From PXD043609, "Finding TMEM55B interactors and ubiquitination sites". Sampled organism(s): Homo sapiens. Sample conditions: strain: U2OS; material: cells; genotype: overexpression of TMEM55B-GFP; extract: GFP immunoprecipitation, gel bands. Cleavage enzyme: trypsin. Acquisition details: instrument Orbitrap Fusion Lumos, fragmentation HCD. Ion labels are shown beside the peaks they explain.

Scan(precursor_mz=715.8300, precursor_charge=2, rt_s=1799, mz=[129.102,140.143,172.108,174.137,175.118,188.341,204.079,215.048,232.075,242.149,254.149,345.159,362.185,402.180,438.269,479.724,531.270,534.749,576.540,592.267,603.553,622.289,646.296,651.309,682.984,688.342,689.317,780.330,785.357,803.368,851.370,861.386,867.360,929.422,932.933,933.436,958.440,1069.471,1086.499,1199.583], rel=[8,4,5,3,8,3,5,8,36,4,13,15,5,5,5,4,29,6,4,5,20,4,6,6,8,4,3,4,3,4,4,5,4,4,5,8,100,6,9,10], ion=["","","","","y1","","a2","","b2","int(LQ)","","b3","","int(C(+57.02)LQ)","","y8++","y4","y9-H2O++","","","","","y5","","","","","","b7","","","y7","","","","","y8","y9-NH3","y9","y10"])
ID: AC(+57.02)LQPSQDPQMR (prob. 0.99)
Calculated monoisotopic mass: 1429.6442 Da
Explained intensity: 64%
Backbone bonds with an ion: 7 of 11
Observed mass: 1429.645 Da
Stretches of unproven order: A1-C2, S6-Q7, P9-M11